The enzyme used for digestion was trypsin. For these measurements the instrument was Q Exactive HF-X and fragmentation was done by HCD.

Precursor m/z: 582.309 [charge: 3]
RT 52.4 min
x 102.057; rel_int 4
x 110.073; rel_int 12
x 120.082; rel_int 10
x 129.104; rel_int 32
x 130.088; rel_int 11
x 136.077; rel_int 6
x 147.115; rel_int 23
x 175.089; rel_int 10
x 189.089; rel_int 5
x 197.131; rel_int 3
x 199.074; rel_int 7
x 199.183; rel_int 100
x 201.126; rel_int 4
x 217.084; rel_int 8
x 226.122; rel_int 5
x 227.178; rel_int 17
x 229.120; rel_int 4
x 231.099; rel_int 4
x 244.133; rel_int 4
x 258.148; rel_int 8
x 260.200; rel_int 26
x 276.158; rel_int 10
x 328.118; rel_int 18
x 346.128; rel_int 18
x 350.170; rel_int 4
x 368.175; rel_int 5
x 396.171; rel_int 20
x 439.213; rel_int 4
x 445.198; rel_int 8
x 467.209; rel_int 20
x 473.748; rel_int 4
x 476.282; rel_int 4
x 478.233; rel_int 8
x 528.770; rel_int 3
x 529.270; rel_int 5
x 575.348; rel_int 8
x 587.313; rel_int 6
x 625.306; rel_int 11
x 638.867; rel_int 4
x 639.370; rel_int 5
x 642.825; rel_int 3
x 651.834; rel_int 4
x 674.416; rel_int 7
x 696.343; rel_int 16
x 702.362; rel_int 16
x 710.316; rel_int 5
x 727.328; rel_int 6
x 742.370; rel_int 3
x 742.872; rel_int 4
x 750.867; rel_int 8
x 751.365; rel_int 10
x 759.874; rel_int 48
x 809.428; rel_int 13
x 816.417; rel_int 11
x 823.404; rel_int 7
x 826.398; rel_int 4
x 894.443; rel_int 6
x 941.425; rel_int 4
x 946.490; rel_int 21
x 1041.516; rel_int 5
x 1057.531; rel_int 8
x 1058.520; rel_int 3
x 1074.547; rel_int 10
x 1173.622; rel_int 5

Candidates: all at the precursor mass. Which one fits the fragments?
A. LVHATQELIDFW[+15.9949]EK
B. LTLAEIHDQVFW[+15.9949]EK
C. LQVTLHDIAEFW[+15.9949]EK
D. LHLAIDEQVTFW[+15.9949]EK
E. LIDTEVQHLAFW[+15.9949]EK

The answer is E, LIDTEVQHLAFW[+15.9949]EK.

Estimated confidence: strong, 90%
Fragment assignments: 147.115 -> y1; 276.158 -> y2; 478.233 -> y3; 625.306 -> y4; 696.343 -> y5; 809.428 -> y6; 946.490 -> y7; 473.748 -> y7^2; 1074.547 -> y8; 1173.622 -> y9; 587.313 -> y9^2; 651.834 -> y10^2; 702.362 -> y11^2; 759.874 -> y12^2; 816.417 -> y13^2; 227.178 -> b2; 129.104 -> y1-18; 130.088 -> y1-17; 258.148 -> y2-18; 1057.531 -> y8-17; 528.770 -> y8-18^2; 529.270 -> y8-17^2; 642.825 -> y10-18^2; 750.867 -> y12-18^2; 751.365 -> y12-17^2; 199.183 -> a2; 189.089 -> int(DT-28); 199.074 -> int(DT-18); 201.126 -> int(ID-28); 217.084 -> int(DT); 229.120 -> int(ID); 231.099 -> int(TE); 328.118 -> int(DTE-18); 346.128 -> int(DTE); 445.198 -> int(DTEV); 102.057 -> imm. E; 110.073 -> imm. H; 120.082 -> imm. F